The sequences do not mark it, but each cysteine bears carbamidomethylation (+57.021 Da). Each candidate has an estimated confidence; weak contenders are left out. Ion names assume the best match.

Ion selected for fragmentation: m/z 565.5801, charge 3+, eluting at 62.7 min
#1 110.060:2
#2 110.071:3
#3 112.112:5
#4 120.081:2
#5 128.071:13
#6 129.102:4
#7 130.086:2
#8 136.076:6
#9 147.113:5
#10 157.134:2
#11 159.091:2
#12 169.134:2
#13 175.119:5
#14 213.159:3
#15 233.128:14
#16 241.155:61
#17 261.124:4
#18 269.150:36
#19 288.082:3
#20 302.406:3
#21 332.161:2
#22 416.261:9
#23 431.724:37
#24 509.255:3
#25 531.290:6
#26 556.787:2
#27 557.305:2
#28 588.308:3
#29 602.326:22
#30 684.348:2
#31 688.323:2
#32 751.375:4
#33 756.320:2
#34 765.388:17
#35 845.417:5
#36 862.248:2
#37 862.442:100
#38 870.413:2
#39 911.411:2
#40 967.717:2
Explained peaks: imm Y at 136.076, imm W at 159.091, y1 at 175.119, b3 at 288.082, y5 at 588.308, y6 at 751.375, y7 at 911.411
Leading candidate: DGDVGGPWCYTTNPR (prob. 70%)
Neutral mass: 1693.718 Da

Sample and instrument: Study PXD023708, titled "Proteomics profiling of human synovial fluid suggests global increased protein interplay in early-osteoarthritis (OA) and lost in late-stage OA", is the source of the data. Source organism: Homo sapiens. Enzymatic digestion was performed using trypsin. Instrument: Q Exactive HF-X, HCD.